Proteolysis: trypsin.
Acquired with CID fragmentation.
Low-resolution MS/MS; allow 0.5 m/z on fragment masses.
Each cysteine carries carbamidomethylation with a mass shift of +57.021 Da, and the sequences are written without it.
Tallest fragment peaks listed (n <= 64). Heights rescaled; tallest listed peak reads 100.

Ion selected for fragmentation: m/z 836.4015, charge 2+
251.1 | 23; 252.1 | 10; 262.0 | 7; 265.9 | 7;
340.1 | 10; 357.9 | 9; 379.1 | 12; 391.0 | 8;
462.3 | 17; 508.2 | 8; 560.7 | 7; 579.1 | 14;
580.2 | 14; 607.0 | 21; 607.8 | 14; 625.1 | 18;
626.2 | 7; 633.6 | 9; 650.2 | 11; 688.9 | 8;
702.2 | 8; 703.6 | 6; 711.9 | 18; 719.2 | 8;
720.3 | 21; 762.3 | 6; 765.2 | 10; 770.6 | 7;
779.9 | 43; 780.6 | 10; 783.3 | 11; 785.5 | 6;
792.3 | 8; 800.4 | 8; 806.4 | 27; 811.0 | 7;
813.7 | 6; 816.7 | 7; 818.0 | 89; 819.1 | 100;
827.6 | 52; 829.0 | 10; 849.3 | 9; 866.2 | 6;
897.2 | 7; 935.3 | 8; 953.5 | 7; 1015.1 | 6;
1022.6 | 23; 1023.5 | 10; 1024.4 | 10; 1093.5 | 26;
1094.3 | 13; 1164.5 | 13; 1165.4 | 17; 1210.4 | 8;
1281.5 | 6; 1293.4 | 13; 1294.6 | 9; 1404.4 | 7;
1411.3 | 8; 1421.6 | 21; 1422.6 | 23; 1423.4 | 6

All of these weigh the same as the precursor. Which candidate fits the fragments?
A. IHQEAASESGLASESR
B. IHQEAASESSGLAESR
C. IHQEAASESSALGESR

IHQEAASESSGLAESR, candidate B. How many b and y ions match? 19 for A, 21 for B and 19 for C.

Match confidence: almost certain
Peak identities: b2 251.1, y2 262.0, b3 379.1, y3 391.0, y4 462.3, b4 508.2, b5 579.1, b6 650.2, y7 or b7-H2O 719.2, b7-NH3 720.3, y15 2+ 779.9, y8 806.4, p-H2O 2+ 827.6, b8-NH3 849.3, b8 866.2, b9 953.5, y10 or b10-H2O 1022.6, y11 1093.5, y11 13C 1094.3, y12 1164.5, b12 1210.4, b13 1281.5, y13 1293.4, y14 1421.6